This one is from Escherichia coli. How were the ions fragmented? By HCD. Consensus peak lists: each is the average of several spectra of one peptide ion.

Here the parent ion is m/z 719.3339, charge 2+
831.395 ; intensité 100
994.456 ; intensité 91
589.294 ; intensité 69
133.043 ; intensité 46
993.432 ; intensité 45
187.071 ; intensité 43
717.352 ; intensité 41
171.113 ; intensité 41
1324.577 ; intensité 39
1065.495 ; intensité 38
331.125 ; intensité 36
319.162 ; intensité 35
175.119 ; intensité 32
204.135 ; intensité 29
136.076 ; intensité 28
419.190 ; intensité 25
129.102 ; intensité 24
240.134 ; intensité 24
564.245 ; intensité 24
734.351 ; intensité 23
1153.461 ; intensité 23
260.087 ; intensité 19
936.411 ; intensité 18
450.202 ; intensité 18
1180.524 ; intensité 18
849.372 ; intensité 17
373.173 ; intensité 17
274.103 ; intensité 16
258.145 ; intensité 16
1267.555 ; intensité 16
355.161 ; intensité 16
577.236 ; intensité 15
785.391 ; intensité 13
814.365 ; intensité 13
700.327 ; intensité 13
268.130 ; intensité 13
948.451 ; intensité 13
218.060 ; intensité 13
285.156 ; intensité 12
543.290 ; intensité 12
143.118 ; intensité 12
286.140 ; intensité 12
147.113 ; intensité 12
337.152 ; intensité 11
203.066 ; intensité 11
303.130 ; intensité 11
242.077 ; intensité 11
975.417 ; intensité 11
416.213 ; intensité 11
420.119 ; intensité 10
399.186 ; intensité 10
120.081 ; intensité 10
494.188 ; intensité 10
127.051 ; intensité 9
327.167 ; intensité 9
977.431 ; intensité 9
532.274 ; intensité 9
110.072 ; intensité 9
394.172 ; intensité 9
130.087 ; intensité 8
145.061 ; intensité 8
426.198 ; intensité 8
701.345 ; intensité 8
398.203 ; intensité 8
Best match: IGSDAYNQGLS(fo)ER, probability 99%
Explained intensity: 63%
Bond coverage: 11 of 12
Source protein: Outer membrane protein A (ompA, P0A910)
Residues: 264-276
Protein's organism: Escherichia coli
Residues whose order the peaks leave open: S11-E12
Identified fragments: 127.05 is GS-18 internal; 136.08 is immonium Y; 143.12 is a2; 145.06 is GS internal; 171.11 is b2; 175.12 is y1; 187.07 is DA internal; 203.07 is SD internal; 240.13 is b3-18; 242.08 is GSD-18 internal; 258.15 is b3; 260.09 is GSD internal; 268.13 is GLS(fo)-18 internal; 274.10 is SDA internal; 286.14 is GLS(fo) internal; 331.13 is GSDA internal; 355.16 is b4-18; 373.17 is b4; 419.19 is y3; 426.20 is b5-18; 532.27 is y4; 589.29 is y5; 700.33 is y6-17; 717.35 is y6; 814.37 is y7-17; 831.40 is y7; 849.37 is b8; 977.43 is y8-17; 994.46 is y8; 1065.50 is y9; 1180.52 is y10; 1267.56 is y11; 1324.58 is y12